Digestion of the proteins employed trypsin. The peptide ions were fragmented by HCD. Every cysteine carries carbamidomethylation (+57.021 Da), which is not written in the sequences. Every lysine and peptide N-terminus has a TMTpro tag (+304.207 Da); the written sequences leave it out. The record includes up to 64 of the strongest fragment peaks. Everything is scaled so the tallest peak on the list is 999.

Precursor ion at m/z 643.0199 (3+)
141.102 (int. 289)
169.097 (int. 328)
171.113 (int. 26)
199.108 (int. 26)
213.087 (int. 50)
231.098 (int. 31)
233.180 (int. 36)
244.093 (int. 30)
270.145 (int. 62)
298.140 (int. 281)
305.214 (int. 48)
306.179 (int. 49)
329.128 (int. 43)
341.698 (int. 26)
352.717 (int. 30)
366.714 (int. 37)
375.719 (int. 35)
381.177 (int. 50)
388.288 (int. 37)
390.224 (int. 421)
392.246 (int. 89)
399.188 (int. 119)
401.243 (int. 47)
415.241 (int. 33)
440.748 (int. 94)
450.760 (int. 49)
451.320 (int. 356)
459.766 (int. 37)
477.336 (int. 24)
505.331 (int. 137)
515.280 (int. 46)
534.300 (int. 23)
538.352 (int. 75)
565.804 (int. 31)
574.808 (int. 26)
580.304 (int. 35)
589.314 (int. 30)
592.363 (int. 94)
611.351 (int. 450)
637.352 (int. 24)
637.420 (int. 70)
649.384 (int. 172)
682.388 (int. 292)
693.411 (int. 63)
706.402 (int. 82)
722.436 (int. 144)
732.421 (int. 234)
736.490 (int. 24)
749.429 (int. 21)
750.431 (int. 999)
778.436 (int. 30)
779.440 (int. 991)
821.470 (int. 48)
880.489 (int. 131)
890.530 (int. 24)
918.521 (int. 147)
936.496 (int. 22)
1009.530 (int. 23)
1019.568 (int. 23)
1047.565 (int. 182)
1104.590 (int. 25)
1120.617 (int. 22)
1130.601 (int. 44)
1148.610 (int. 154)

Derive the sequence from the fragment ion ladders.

Precursor m/z = 643.0199, charge = 3+, neutral mass = 1926.038 Da.

y ions read from the C-terminal end; the starting point is water plus a proton (19.018):
y1 451.320: +432.302 = K(+304.21)
y2 611.351: +160.031 = C(+57.02)
y3 682.388: +71.037 = A
y4 779.440: +97.052 = P
y5 880.489: +101.049 = T
y6 1009.530: +129.041 = E
Interval from the last y ion to the full peptide (MH+): 917.52 = an unassigned stretch

b series, N-terminal residue first, counted from a proton (1.007):
b1 392.246: +391.239 = S with the terminal +304.21
b2 505.331: +113.085 = L/I
b3 592.363: +87.032 = S
b4 649.384: +57.021 = G
b5 750.431: +101.047 = T
b7 918.521: +168.090 = a mass that would fit A + P
b8 1047.565: +129.044 = E
b9 1148.610: +101.045 = T

Together the steps give SLSGT<168.090>ETPACK, with each open stretch written as its mass. Leu and Ile weigh the same, so both are written L.

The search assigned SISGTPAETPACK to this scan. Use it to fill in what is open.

168.090 = PA (calculated 168.090)
The peptide's calculated mass is 1926.038 Da.

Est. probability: 0.99
Ions assigned: 141.102 int(PA-CO), 169.097 int(PA), 171.113 int(TP-CO), 199.108 int(TP), 213.087 int(ET-H2O), 231.098 int(ET), 270.145 int(TPA), 298.140 int(PAE), 305.214 whole tag, 306.179 y2^2, 329.128 int(PAC), 341.698 y3^2, 390.224 y4^2, 392.246 b1, 399.188 int(TPAE), 440.748 y5^2, 451.320 y1, 477.336 a2, 505.331 b2, 580.304 y8-H2O^2, 589.314 y8^2, 592.363 b3, 611.351 y2, 649.384 b4, 682.388 y3, 722.436 a5, 732.421 b5-H2O, 750.431 b5, 779.440 y4, 880.489 y5, 890.530 a7, 918.521 b7, 1009.530 y6, 1019.568 a8, 1047.565 b8, 1120.617 a9, 1130.601 b9-H2O, 1148.610 b9